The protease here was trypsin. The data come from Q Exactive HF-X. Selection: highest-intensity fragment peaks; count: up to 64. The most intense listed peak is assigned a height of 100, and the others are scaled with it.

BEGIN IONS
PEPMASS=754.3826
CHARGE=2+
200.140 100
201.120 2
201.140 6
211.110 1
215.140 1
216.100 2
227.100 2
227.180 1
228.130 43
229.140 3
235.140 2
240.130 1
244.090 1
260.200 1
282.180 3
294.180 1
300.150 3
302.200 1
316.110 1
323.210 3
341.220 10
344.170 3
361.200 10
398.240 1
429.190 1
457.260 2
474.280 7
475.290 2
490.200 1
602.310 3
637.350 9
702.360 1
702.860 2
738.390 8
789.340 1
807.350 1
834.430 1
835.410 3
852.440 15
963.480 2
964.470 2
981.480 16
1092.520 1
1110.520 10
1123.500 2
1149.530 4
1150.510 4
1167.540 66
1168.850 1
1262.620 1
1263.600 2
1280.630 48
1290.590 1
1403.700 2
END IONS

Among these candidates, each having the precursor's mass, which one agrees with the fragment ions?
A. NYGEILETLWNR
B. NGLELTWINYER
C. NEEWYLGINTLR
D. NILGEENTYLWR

D, NILGEENTYLWR. Matched b and y ions by option: 0 for A, 1 for B, 1 for C and 12 for D.

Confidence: confident, 99%
Ions assigned: a2 (200.140), b2-NH3 (211.110), int NT (216.100), b2 (228.130), b3-H2O (323.210), b3 (341.220), y2-NH3 (344.170), y2 (361.200), b4 (398.240), y3-NH3 (457.260), y3 (474.280), y4 (637.350), y5 (738.390), y6-H2O (834.430), y6-NH3 (835.410), y6 (852.440), y7-H2O (963.480), y7-NH3 (964.470), y7 (981.480), y8-H2O (1092.520), y8 (1110.520), y9-H2O (1149.530), y9-NH3 (1150.510), y9 (1167.540), y10-H2O (1262.620), y10-NH3 (1263.600), y10 (1280.630)